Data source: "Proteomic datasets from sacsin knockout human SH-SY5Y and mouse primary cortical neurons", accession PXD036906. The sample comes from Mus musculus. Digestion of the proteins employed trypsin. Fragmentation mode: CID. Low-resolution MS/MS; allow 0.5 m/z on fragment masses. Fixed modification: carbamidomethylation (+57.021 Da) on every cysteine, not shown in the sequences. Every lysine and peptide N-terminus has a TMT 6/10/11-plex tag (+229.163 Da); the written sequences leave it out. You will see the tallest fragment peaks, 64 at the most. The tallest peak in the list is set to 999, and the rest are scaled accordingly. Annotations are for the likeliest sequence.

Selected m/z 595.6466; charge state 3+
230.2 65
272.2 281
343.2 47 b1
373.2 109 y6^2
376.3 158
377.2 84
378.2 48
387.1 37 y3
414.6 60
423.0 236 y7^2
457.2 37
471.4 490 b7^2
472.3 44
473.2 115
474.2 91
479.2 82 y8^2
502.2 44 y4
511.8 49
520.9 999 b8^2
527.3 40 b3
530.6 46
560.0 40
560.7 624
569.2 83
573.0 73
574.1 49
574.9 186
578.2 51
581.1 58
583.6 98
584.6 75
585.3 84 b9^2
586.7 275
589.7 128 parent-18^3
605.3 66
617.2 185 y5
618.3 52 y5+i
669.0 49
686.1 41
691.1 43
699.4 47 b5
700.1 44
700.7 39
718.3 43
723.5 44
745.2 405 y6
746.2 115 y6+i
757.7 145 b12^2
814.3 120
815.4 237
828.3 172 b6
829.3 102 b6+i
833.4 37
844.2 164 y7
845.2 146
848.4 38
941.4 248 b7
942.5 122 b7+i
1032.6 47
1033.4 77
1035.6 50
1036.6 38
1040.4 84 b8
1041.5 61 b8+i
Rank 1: ILAN[+0.9840]GEIVQDDDPR
Est. probability: 0.95
Alternative assignments: n/a
Chemical formula: C73[13C]4H126N19[15N]O28
Mass error: +1.4 ppm
Matched intensity: 52%
Bonds covered: 10 of 13
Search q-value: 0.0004
Protein: Protein FAM241B (Fam241b, Q9D882)
Protein's organism: Mus musculus
Order taken from the database: L2-A3, N4-G5, P13-R14